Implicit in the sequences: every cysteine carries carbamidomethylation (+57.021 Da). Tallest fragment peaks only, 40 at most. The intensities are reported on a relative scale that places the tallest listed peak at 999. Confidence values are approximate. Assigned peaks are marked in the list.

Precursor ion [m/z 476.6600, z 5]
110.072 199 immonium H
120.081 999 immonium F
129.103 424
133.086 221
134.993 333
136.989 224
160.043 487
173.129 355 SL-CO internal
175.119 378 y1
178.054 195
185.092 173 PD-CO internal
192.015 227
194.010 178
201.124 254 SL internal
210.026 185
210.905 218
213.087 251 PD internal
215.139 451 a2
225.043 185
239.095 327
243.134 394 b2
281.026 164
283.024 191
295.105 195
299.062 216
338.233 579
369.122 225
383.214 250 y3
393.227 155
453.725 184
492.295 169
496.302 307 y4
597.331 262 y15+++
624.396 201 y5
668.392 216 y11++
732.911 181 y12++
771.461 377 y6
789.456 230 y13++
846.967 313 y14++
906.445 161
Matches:
1. IEFSLPDLEGRTHIFKIHAR - 0.90
Modified residues: none | Monoisotopic mass: 2378.2859 Da | Precursor mass error: -9.3 ppm | Bonds covered: 11 of 19 | Source protein: 26S proteasome regulatory subunit 7 (PSMC2, P35998) | Protein positions: 341-360 | Protein's organism: Homo sapiens | Observed mass: 2378.264 Da | Order not fixed by the main ion series: I1-E2, F3-L5, G10-I14, H18-A19

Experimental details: The sample analysed here came from Homo sapiens. Recorded for this sample: material: peripheral blood mononuclear cells; treatment: inflammatory stimulation; extract: cytoplasmic protein fraction; method: Q Exactive, shotgun LC-MS/MS. enzyme=trypsin. How were the ions fragmented? By HCD.